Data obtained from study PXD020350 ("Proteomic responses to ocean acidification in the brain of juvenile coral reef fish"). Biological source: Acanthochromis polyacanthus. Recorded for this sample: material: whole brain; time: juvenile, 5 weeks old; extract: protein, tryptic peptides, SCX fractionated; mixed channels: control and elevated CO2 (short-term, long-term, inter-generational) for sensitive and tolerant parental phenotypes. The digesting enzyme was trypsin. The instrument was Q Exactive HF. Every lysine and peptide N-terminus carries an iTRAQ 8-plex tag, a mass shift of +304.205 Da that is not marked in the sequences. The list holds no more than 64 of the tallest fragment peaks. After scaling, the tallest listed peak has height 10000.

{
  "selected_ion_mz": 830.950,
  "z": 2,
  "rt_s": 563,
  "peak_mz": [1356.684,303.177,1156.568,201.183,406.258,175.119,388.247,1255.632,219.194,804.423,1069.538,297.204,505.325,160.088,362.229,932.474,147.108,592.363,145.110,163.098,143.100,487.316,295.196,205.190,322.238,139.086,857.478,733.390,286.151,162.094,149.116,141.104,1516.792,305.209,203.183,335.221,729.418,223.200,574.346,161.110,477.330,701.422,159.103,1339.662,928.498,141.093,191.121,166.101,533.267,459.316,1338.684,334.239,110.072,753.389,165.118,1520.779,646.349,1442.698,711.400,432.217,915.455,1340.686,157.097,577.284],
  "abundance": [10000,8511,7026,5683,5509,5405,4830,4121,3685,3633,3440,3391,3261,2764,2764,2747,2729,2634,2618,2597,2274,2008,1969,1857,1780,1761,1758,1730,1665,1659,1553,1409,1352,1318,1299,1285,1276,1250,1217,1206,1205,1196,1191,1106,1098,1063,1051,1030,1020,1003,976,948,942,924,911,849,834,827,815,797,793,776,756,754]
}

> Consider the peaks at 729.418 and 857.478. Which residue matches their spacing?
The step is 128.060; glutamine (Q) has residue mass 128.059 and matches it.

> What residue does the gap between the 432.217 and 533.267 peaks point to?
gap=101.050; residue=threonine (T); residue mass=101.048

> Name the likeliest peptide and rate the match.
TVSHQASLTEQR, 99%

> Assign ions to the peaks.
110.072 [immonium H], 175.119 [y1], 286.151 [y2-NH3], 303.177 [y2], 406.258 [b1], 432.217 [y3], 477.330 [a2], 487.316 [b2-H2O], 505.325 [b2], 533.267 [y4], 574.346 [b3-H2O], 592.363 [b3], 646.349 [y5], 701.422 [a4], 711.400 [b4-H2O], 729.418 [b4], 733.390 [y6], 804.423 [y7], 857.478 [b5], 915.455 [y8-NH3], 928.498 [b6], 932.474 [y8], 1069.538 [y9], 1156.568 [y10], 1255.632 [y11], 1340.686 [b10-H2O]

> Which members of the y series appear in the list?
y1, y2, y3, y4, y5, y6, y7, y8, y9, y10 and y11.